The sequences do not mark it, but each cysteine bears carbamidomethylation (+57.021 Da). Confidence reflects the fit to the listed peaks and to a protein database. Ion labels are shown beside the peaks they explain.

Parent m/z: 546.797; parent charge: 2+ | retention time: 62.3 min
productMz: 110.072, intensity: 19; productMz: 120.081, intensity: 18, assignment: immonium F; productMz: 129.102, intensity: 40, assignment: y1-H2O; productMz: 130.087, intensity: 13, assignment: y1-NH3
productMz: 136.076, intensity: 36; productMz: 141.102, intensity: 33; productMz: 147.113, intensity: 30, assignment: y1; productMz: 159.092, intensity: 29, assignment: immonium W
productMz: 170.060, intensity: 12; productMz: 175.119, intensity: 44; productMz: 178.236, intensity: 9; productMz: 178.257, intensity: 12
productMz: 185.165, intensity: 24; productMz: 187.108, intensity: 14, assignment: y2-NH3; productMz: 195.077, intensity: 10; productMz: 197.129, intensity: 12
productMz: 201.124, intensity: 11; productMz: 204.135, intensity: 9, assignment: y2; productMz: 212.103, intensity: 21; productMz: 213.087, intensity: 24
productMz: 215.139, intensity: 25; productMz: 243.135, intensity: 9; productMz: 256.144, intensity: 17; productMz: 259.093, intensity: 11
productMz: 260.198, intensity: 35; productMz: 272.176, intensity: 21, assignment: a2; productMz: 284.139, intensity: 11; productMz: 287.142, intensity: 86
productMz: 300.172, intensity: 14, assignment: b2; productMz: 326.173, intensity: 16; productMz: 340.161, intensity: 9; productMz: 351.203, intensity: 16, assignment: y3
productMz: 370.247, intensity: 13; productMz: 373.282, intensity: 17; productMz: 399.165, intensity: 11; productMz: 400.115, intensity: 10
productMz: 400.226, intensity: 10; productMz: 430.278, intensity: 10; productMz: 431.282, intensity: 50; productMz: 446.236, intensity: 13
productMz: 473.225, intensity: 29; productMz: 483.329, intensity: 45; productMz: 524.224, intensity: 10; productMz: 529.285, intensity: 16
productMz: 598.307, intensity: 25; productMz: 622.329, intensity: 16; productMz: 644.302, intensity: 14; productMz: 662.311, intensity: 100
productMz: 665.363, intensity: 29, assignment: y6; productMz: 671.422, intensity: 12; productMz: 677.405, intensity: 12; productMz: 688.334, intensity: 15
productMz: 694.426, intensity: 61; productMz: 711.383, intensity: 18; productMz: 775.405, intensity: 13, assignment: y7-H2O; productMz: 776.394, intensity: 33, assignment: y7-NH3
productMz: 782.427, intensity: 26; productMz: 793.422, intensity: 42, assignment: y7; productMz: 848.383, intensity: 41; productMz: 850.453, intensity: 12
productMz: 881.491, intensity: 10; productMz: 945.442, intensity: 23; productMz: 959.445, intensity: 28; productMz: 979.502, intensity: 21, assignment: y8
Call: IWQTNVFGK
Probability correct: 99%
Modified residues: none
Molecular formula: C52H77N13O13
Bonds covered: 6 of 8
Observed mass: 1091.579 Da
Order not fixed by the main ion series: T4-V6
Another precursor seems to contribute: KQLLPNPWDTAAER (3+, m/z 546.96): y1 175.119, b3 370.247, y4 446.236, b4 483.329, y6 662.311, b6 694.426, y8 945.442

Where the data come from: The biological source of the sample is Moorella thermoacetica ATCC 39073. The sample: strain: ATCC 39073. Digestion of the proteins employed trypsin. Precursors were fragmented using HCD; instrument: Orbitrap Fusion Lumos.